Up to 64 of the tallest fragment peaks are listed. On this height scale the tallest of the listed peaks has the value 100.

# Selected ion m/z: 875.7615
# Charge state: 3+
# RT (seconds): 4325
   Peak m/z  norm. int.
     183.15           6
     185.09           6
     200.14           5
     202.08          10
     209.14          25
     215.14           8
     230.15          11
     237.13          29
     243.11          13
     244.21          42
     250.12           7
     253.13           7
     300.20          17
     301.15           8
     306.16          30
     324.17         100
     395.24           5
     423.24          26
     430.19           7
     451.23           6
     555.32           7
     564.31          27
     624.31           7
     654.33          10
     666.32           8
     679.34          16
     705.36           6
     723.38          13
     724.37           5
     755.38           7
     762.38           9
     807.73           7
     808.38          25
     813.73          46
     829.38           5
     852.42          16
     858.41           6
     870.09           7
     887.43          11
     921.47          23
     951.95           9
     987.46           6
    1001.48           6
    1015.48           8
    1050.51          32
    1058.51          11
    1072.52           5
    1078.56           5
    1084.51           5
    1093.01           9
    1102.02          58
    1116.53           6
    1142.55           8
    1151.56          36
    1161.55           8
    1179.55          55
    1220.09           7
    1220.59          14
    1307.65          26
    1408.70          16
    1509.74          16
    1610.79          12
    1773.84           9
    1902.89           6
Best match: SVHVSNVEYTTTKEELEDLFER, probability 99%
PTMs: none
Formula: C114H177N29O42
Monoisotopic mass: 2624.2606 Da
Precursor mass error: +0.8 ppm
Intensity explained: 82%
Bonds covered: 19 of 21
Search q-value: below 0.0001
Taxon: Entamoeba histolytica
Measured neutral mass: 2624.263 Da
Stretches of unproven order: S1-V2, E21-R22
Matched peaks: 202.08 is internal SN, 209.14 is internal VH-CO, 230.15 is internal TK, 237.13 is internal VH, 301.15 is internal VSN, 306.16 is b3-H2O, 324.17 is b3, 395.24 is a4, 423.24 is b4, 430.19 is internal SNVE, 451.23 is y3, 564.31 is y4, 624.31 is b6, 654.33 is y10(2+), 679.34 is y5, 723.38 is b7, 755.38 is y12(2+), 808.38 is y6, 813.73 is y20(3+), 852.42 is b8, 870.09 is prec-NH3(3+), 887.43 is y14(2+), 921.47 is y7, 951.95 is y15(2+), 1001.48 is y16(2+), 1015.48 is b9, 1050.51 is y8, 1058.51 is y17(2+), 1093.01 is y18-H2O(2+), 1102.02 is y18(2+), 1116.53 is b10, 1142.55 is y19-H2O(2+), 1151.56 is y19(2+), 1161.55 is b20(2+), 1179.55 is y9, 1220.09 is y20(2+), 1220.59 is y20(2+) 13C, 1307.65 is y10, 1408.70 is y11, 1509.74 is y12, 1610.79 is y13, 1773.84 is y14, 1902.89 is y15

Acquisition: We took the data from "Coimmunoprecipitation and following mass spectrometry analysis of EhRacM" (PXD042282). Organism: Entamoeba histolytica HM-1:IMSS. Proteins were digested with trypsin. Acquisition was done on Orbitrap Fusion Lumos.